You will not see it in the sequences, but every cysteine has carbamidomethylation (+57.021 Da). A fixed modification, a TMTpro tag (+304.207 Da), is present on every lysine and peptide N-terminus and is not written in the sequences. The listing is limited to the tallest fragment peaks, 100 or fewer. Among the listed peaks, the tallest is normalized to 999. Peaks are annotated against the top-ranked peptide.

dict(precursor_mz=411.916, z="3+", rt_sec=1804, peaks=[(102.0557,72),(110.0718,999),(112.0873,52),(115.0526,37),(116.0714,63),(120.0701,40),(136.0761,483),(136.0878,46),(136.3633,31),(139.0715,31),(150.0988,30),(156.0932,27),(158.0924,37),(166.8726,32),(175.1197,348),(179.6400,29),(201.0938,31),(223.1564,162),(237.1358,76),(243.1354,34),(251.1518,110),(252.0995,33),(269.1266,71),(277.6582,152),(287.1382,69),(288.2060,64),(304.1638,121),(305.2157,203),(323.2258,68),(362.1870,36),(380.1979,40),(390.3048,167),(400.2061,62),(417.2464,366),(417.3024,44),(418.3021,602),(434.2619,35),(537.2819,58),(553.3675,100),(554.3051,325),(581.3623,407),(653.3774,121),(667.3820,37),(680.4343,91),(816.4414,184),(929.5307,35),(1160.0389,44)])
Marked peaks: [(175.1197, "y1"), (304.1638, "y2"), (417.2464, "y3"), (554.3051, "y4"), (277.6582, "y4^2+"), (653.3774, "y5"), (816.4414, "y6"), (418.3021, "b1"), (581.3623, "b2"), (680.4343, "b3"), (158.0924, "y1-NH3"), (287.1382, "y2-NH3"), (537.2819, "y4-NH3"), (400.2061, "y6-NH3^2+"), (390.3048, "a1"), (553.3675, "a2"), (223.1564, "internal-HI-CO"), (237.1358, "internal-VH"), (243.1354, "internal-IE"), (251.1518, "internal-HI"), (362.1870, "internal-HIE-H2O"), (380.1979, "internal-HIE"), (102.0557, "immonium E"), (110.0718, "immonium H"), (112.0873, "immonium R-NH3"), (136.0761, "immonium Y"), (305.2157, "cleaved tag")]
Candidates, best first: {"LYVHIER": 0.99}
PTMs: only the fixed ones | Molecular formula: C51[13C]7H93N13[15N]2O14 | From protein: Protocadherin Fat 3 (Fat3, Q8BNA6)

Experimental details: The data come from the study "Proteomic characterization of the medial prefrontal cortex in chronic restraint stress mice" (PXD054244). The sample is from Mus musculus. Recorded for this sample: material: medial prefrontal cortex. Digestion enzyme: trypsin. The measurements were made on Orbitrap Fusion Lumos.